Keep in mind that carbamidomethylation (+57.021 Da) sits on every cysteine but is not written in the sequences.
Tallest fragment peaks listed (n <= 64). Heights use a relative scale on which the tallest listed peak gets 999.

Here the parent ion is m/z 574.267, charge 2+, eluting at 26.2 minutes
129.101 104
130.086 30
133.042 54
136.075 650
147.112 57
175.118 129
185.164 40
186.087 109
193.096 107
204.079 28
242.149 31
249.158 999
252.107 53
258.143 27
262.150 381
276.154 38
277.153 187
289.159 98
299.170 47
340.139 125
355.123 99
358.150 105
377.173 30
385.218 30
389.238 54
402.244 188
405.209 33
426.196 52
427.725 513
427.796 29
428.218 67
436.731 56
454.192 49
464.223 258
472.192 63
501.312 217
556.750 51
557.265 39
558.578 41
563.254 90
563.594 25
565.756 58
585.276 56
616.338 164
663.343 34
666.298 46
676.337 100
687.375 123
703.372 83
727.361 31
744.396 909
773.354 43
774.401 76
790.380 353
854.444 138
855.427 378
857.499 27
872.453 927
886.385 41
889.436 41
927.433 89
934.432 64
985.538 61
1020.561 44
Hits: {"GYHNLWDSR": "confident, 99%"}
Modified residues: none | Calculated mass: 1146.5207 Da | Matched intensity: 29% | Bond coverage: 7 of 8 | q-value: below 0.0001 | From protein: 1,4-alpha-glucan branching enzyme (CELE_T04A8.7, Q22137) | Taxon: Caenorhabditis elegans
Interpreted peaks:
m/z 136.075: immonium Y
m/z 175.118: y1
m/z 193.096: a2
m/z 262.150: y2
m/z 340.139: b3-H2O
m/z 358.150: b3
m/z 377.173: y3
m/z 464.223: y7(2+)
m/z 472.192: b4
m/z 563.254: y4
m/z 565.756: parent-NH3(2+)
m/z 585.276: b5
m/z 676.337: y5
m/z 773.354: y6-NH3
m/z 790.380: y6
m/z 886.385: b7
m/z 927.433: y7

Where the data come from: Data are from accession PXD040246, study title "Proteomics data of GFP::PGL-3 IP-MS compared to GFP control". Taxon: Caenorhabditis elegans. Conditions of this sample: material: embryos; treatment: heat stress (26 °C); extract: GFP-Trap immunoprecipitation. Proteins were cut into peptides with trypsin. Mass spectrometer Orbitrap Exploris 480, fragmentation HCD.